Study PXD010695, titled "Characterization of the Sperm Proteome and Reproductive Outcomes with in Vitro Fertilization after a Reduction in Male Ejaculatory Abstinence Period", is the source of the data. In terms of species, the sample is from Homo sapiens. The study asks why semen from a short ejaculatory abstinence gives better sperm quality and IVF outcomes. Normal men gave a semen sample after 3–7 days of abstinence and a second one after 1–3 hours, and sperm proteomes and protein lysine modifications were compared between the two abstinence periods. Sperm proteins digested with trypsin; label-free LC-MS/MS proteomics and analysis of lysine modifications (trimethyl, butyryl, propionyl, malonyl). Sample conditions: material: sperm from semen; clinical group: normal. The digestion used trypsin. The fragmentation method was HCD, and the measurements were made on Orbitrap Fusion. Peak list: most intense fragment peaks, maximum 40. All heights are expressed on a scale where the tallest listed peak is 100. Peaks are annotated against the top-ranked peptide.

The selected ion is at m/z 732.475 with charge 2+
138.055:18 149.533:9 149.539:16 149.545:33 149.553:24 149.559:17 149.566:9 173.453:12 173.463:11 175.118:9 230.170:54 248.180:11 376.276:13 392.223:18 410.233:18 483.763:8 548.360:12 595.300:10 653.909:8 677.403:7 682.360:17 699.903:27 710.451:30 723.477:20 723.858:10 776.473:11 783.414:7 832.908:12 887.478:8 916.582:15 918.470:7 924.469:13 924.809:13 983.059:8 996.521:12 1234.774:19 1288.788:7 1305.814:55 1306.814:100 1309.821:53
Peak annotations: 376.276 is y1 +K(+229.16); 548.360 is y3 +AT; 677.403 is y4 +E; 776.473 is y5 +V; 916.582 is b4; 230.170 is tag ion
Top hit: (+229.16)-TK(+229.16)VEATK(+229.16)
Match confidence: highly likely, 90%
Lower-ranked matches: -
Mods: a TMT 6/10/11-plex tag on the N-terminus, a TMT 6/10/11-plex tag on K2 and a TMT 6/10/11-plex tag on K7
Theoretical neutral mass: 1462.9328 Da
Matched intensity: 15%
Cleavages seen: 4 of 6
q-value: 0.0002
Protein's organism: Homo sapiens
Precursor neutral mass: 1462.935 Da
Residues the ladder does not order: T1-K2, A5-T6